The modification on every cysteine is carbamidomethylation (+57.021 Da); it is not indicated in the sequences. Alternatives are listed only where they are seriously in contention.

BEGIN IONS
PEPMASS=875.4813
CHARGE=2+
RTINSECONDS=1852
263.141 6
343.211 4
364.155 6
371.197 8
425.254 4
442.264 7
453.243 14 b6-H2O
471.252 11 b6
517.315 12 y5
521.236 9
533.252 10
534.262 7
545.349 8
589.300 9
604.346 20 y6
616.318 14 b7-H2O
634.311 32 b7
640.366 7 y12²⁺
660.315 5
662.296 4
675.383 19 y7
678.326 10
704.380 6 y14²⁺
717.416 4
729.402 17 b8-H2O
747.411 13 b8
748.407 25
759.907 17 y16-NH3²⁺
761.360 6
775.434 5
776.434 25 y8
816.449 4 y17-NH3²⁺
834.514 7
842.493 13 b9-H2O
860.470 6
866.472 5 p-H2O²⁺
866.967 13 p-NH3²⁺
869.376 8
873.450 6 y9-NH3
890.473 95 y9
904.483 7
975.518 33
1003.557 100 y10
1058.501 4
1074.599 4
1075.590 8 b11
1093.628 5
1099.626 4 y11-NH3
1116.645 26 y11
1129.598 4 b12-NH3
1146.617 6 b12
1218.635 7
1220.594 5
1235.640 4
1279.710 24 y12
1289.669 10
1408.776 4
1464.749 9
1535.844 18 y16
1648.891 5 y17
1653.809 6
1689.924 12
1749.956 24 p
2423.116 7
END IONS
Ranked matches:
1. TIAGGAYLLNTASAATVR [0.99]
Explained intensity: 67%; Backbone bonds with an ion: 11 of 17; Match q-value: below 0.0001; Measured neutral mass: 1748.948 Da
Probably mixed in: VYAEAGSVAEETLGSIR (2+, m/z 876.45): b2 263.14, b5 534.26, y7 775.43, y8 904.48, y9 975.52, y12 1218.64

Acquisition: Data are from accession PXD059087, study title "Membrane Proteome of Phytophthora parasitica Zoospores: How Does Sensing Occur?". organism=Phytophthora nicotianae. Conditions of this sample: material: zoospore flagella membrane fraction; time: zoospore stage; medium: V8 liquid medium, then 2% water agar for 7 days, zoospores released in water; extract: membrane-enriched (Mem-PER), SDS-PAGE gel band in-gel tryptic digest. Cleaved with trypsin. Spectra from timsTOF Pro.